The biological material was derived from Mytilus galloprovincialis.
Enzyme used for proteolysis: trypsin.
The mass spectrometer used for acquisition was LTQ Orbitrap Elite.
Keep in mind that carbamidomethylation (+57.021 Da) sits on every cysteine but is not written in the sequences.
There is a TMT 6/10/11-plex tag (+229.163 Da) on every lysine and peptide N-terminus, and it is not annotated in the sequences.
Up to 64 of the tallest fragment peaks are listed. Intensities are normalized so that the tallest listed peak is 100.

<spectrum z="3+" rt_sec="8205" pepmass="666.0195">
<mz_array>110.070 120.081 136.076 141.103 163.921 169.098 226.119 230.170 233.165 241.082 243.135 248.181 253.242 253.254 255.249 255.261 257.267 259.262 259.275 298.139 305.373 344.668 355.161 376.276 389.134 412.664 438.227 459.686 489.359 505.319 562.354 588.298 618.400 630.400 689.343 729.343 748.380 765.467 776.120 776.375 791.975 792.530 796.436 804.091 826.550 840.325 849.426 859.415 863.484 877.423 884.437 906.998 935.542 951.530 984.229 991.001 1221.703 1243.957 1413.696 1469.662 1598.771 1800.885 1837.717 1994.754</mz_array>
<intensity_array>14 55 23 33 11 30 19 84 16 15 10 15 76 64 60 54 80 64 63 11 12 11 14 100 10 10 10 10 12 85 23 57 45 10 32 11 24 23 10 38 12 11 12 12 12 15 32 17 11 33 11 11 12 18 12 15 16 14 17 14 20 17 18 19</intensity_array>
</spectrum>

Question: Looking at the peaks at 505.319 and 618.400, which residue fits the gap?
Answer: The distance between the peaks is 113.081, which fits the residue mass of leucine or isoleucine (L/I), 113.084.

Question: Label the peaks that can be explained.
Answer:
immonium F	120.08
int(PAG)	226.12
intact tag	230.17
int(PAGE)	355.16
y1	376.28
y2	505.32
b3	588.30
y3	618.40
b4	689.34
a5	748.38
y4	765.47
b5	776.38
a6	849.43
b6-H2O	859.42
b6	877.42
y6	951.53

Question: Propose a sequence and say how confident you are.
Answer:
1. GWDTSTPAGEFIEK - 0.99

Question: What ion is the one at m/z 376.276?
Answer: The m/z 376.276 peak is y1, meaning the last residue (K), charge 1+.